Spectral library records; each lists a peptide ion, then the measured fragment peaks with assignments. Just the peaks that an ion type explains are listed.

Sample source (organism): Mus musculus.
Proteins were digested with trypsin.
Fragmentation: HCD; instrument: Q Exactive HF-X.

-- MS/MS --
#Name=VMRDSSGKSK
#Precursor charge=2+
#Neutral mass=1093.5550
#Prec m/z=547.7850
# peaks
84.081|37 "immonium K-17"
101.108|5 "immonium K"
129.103|100 "y1-18"
130.087|19 "y1-17"
147.113|37 "y1"
186.124|7 "internal GK"
203.122|10 "a2"
216.135|38 "y2-18"
231.115|3 "b2"
234.145|84 "y2"
344.231|2 "y3-18"
362.240|6 "y3"
387.218|5 "b3"
419.267|13 "y4"
431.217|10 "b8^2"
465.726|10 "b9-18^2"
474.732|43 "b9^2"
489.739|3 "y9-17^2"
498.249|2 "y9^2"
502.247|11 "b4"
538.780|67 "precursor-18^2"
589.276|3 "b5"
593.321|5 "y6"
648.313|4 "a6"
676.306|7 "b6"
705.336|3 "a7"
708.355|4 "y7"
733.331|22 "b7"
847.430|2 "y8-17"
861.425|58 "b8"
930.443|5 "b9-18"
Est. probability: 0.99

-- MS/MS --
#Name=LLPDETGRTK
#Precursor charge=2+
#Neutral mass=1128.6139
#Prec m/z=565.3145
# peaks
84.081|29 "immonium K-17"
86.097|34 "immonium L/I"
101.108|4 "immonium K"
102.055|5 "immonium E"
129.102|58 "y1-18"
130.086|6 "y1-17"
147.113|22 "y1"
159.076|4 "internal TG"
185.092|9 "internal PD-28"
199.180|47 "a2"
213.087|12 "internal PD"
227.175|12 "b2"
248.160|5 "y2"
443.223|6 "y8-18^2"
452.229|100 "y8^2"
461.283|5 "y4"
508.776|5 "y9^2"
562.328|8 "y5"
691.375|14 "y6"
806.394|14 "y7"
903.448|22 "y8"
Est. probability: 0.99

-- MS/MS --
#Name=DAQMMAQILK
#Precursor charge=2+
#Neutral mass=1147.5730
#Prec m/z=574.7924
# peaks
84.045|27 "immonium Q-17"
84.081|61 "immonium K-17"
86.097|100 "immonium L/I"
88.040|9 "a1"
101.071|53 "immonium Q"
104.053|11 "immonium M"
129.102|98 "y1-18"
130.087|21 "y1-17"
147.113|35 "y1"
159.077|51 "a2"
187.071|37 "b2"
260.197|22 "y2"
313.186|8 "internal AQI"
315.130|31 "b3"
331.144|16 "internal AQM"
373.279|11 "y3"
444.228|7 "internal MAQI"
446.166|7 "b4"
462.184|10 "internal AQMM"
484.314|6 "y4-17"
501.338|8 "y4"
572.377|24 "y5"
703.420|34 "y6"
834.459|28 "y7"
945.484|9 "y8-17"
Est. probability: 0.99